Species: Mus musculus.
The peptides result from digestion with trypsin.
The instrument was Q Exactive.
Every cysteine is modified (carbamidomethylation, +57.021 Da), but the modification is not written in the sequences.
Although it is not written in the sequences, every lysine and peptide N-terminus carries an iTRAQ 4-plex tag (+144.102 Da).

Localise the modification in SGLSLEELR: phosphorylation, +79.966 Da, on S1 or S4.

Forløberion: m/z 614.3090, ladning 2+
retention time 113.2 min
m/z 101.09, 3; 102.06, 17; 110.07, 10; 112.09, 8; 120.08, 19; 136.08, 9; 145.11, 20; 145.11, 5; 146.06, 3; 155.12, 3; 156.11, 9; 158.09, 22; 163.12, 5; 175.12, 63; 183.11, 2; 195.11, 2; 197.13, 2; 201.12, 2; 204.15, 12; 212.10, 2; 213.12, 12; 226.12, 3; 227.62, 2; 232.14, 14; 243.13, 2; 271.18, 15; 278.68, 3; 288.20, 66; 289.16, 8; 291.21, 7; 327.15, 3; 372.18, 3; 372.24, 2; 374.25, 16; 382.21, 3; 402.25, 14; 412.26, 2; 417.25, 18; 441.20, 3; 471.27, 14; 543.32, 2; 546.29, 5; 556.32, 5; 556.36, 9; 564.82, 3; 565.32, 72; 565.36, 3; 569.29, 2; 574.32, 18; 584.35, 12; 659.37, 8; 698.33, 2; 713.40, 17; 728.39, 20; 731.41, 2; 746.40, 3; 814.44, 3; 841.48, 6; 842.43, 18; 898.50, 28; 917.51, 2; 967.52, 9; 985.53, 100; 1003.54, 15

On the basis of b1 at 232.14, b2 at 289.16 and b3 at 402.25, the site that fits is S4, not S1. The site is S4, and the peptide is written SGLS(ph)LEELR.

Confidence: 99%
Peak identities: 175.12: y1 | 288.20: y2 | 417.25: y3 | 546.29: y4 | 659.37: y5 | 232.14: b1 | 289.16: b2 | 402.25: b3 | 158.09: y1-17 | 271.18: y2-17 | 728.39: y6-98 | 841.48: y7-98 | 898.50: y8-98 | 471.27: b4-98 | 584.35: b5-98 | 713.40: b6-98 | 842.43: b7-98 | 204.15: a1 | 374.25: a3 | 565.32: p-98^2+ | 243.13: int. LE | 372.18: int. LEE | 102.06: imm E | 112.09: imm R-17 | 145.11: tag ion